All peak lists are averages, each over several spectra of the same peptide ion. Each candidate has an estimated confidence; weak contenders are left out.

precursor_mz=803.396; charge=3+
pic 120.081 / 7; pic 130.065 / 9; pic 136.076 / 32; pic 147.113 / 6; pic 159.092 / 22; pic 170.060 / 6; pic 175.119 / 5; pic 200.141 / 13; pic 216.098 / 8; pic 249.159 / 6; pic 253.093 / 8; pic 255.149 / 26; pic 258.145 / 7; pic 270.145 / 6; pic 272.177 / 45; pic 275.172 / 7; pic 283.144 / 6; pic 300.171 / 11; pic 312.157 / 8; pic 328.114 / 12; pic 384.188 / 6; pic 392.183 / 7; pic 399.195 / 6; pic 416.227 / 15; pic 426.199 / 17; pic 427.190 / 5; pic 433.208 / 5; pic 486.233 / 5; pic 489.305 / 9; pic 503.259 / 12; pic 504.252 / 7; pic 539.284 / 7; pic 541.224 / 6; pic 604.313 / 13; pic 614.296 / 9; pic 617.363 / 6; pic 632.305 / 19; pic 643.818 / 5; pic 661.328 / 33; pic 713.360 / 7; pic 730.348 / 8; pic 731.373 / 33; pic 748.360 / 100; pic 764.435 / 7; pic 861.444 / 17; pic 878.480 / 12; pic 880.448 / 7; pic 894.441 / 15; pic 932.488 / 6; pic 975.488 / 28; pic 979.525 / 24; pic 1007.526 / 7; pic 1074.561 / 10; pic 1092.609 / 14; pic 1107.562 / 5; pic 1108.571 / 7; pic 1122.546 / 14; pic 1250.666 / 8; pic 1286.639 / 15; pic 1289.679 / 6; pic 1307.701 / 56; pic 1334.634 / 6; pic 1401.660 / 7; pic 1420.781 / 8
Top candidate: PTFSAGAVYIDPDVNISGTSPSGR
Assignment confidence: very strong, 99%
Alternatives: none
Mods: none; Formula: C105H162N28O37; Calculated mass: 2407.1656 Da; Intensity explained: 62%; Bond coverage: 16 of 23; Protein: Long-chain fatty acid transport protein (fadL, P10384); Protein's organism: Escherichia coli
Assignments:
pic 120.081 / 7 "Imm-F"; pic 130.065 / 9 "?"; pic 136.076 / 32 "Imm-Y"; pic 147.113 / 6 "?"; pic 159.092 / 22 "?"; pic 170.060 / 6 "?"; pic 175.119 / 5 "y1"; pic 200.141 / 13 "?"; pic 216.098 / 8 "internal-SAG"; pic 249.159 / 6 "?"; pic 253.093 / 8 "?"; pic 255.149 / 26 "?"; pic 258.145 / 7 "internal-ISG"; pic 270.145 / 6 "?"; pic 272.177 / 45 "?"; pic 275.172 / 7 "?"; pic 283.144 / 6 "?"; pic 300.171 / 11 "?"; pic 312.157 / 8 "internal-PDV"; pic 328.114 / 12 "internal-DPD"; pic 384.188 / 6 "?"; pic 392.183 / 7 "internal-YID"; pic 399.195 / 6 "y4-17"; pic 416.227 / 15 "y4"; pic 426.199 / 17 "internal-PDVN"; pic 427.190 / 5 "internal-DPDV"; pic 433.208 / 5 "b4"; pic 486.233 / 5 "b5-18"; pic 489.305 / 9 "?"; pic 503.259 / 12 "y5"; pic 504.252 / 7 "b5"; pic 539.284 / 7 "internal-PDVNI"; pic 541.224 / 6 "?"; pic 604.313 / 13 "y6"; pic 614.296 / 9 "b7-18"; pic 617.363 / 6 "?"; pic 632.305 / 19 "b7"; pic 643.818 / 5 "y13^2"; pic 661.328 / 33 "y7"; pic 713.360 / 7 "b8-18"; pic 730.348 / 8 "y8-18"; pic 731.373 / 33 "b8"; pic 748.360 / 100 "y8"; pic 764.435 / 7 "?"; pic 861.444 / 17 "y9"; pic 878.480 / 12 "?"; pic 880.448 / 7 "?"; pic 894.441 / 15 "b9"; pic 932.488 / 6 "?"; pic 975.488 / 28 "y10"; pic 979.525 / 24 "a10"; pic 1007.526 / 7 "b10"; pic 1074.561 / 10 "y11"; pic 1092.609 / 14 "?"; pic 1107.562 / 5 "?"; pic 1108.571 / 7 "?"; pic 1122.546 / 14 "b11"; pic 1250.666 / 8 "?"; pic 1286.639 / 15 "y13"; pic 1289.679 / 6 "?"; pic 1307.701 / 56 "?"; pic 1334.634 / 6 "b13"; pic 1401.660 / 7 "y14"; pic 1420.781 / 8 "?"

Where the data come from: Organism: Escherichia coli. The technique used to fragment the peptides was HCD.